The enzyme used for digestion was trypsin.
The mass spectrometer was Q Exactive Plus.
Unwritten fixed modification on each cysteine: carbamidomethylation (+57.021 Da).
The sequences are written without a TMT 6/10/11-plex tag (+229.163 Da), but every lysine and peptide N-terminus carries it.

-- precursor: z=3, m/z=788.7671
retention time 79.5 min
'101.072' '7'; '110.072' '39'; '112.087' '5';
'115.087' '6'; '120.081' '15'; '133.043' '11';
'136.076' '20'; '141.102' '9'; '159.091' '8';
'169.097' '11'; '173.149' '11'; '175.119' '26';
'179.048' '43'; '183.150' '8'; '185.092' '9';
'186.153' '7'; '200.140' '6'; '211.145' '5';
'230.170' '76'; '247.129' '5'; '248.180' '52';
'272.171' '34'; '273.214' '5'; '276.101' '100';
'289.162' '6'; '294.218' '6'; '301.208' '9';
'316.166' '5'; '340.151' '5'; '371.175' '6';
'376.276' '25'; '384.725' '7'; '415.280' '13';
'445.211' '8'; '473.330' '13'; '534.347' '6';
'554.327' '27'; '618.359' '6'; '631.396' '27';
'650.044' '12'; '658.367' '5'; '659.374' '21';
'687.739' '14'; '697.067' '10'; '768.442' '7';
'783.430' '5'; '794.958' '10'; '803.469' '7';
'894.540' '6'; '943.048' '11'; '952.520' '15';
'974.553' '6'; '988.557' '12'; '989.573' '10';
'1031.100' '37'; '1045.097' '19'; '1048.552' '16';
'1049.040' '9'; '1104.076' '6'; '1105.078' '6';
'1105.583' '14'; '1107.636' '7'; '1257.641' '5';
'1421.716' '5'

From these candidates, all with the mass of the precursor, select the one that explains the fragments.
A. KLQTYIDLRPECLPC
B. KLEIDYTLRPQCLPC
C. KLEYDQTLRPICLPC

Choose C, KLEYDQTLRPICLPC. b and y ions that find a matching peak: 5 for A, 6 for B and 11 for C.

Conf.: very strong
Ions assigned: {"y1": 179.048, "y2": 276.101, "y10": 1257.641, "b1++": 294.218, "b3++": 415.280, "b5": 1107.636, "b5++": 554.327, "b6++": 618.359, "b9++": 803.469, "b12++": 988.557, "b13++": 1045.097, "y3-H2O": 371.175, "b9-NH3++": 794.958, "imm Q": 101.072, "imm R-NH3": 112.087, "imm C(cam)": 133.043, "imm Y": 136.076, "intact tag": 230.170}